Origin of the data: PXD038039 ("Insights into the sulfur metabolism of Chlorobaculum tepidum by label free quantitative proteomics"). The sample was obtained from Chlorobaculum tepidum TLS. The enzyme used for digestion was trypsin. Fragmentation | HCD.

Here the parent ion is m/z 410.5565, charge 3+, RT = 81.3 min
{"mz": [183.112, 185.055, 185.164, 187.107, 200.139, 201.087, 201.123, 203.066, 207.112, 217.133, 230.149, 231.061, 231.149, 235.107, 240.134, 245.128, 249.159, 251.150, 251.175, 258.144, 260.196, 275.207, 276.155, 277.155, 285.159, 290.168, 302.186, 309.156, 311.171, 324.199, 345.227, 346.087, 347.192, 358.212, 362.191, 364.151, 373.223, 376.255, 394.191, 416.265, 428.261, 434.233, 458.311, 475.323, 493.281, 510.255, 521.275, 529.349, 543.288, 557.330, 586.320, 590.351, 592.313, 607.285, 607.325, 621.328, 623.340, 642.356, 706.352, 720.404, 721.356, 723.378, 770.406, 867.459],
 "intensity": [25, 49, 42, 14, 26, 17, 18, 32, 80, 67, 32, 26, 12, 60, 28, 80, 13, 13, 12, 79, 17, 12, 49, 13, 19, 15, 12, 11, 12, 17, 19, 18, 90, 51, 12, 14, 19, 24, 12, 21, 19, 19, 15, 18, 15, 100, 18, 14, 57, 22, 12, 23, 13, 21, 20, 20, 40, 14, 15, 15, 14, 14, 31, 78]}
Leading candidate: YAKPFLYAEK (99%)
Formula: C61H88N12O15
Share of listed intensity explained: 44%
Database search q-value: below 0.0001
Source protein: Precorrin-2 C20-methyltransferase (cbiL, Q8KFD9)
Protein positions: 195-204
Taxon: Chlorobaculum tepidum
Observed mass: 1228.648 Da
Order taken from the database: Y1-A2, E9-K10
What each peak is: a2+ at 207.112, b2+ at 235.107, y2-H2O+ at 258.144, y2+ at 276.155, y3+ at 347.192, int PFL at 358.212, int YAE at 364.151, int KPF at 373.223, y7++ at 434.233, y4+ at 510.255, int PFLY at 521.275, int PFLYA at 592.313, b5+ at 607.325, y5+ at 623.340, b6+ at 720.404, int PFLYAE at 721.356, y6+ at 770.406, y7+ at 867.459